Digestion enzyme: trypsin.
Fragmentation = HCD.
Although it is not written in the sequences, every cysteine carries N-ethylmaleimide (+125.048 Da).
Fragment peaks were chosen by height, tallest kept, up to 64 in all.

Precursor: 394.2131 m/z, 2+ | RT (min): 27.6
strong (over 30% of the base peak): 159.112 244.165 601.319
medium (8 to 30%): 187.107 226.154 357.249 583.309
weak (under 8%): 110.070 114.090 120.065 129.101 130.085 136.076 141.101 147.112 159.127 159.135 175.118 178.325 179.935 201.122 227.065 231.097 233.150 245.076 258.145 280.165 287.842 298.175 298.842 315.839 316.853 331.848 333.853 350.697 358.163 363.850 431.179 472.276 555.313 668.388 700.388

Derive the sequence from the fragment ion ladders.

Precursor m/z 394.2131, charge 2+, neutral mass 786.412 Da.

y ladder, read from the C-terminal end, beginning with water plus a proton (19.018):
y1 147.112: +128.094 = K
y2 244.165: +97.053 = P
y3 357.249: +113.084 = L/I
y4 472.276: +115.027 = D
y5 601.319: +129.043 = E
y6 700.388: +99.069 = V
Difference between MH+ and the last y ion: 87.03 = S

b ions read from the N-terminal end; the starting point is a proton (1.007):
b2 187.107: +186.100 = maybe S + V; order not shown
b4 431.179: +244.072 = maybe D + E, or M(+15.99) + P; order not shown
End of the b ladder to MH+ - H2O: 338.23 = a gap, left open

The peptide SVEDLPK is the match, with a theoretical mass of 786.412 Da. The steps do not tell L from I, so the letters chosen there are not shown by the ladders.

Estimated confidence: near certain, 99%
Peak labels:
147.112,y1
244.165,y2
357.249,y3
472.276,y4
601.319,y5
700.388,y6
350.697,y6(2+)
187.107,b2
431.179,b4
129.101,y1-H2O
130.085,y1-NH3
226.154,y2-H2O
583.309,y5-H2O
159.112,a2
227.065,int ED-H2O
245.076,int ED
358.163,int EDL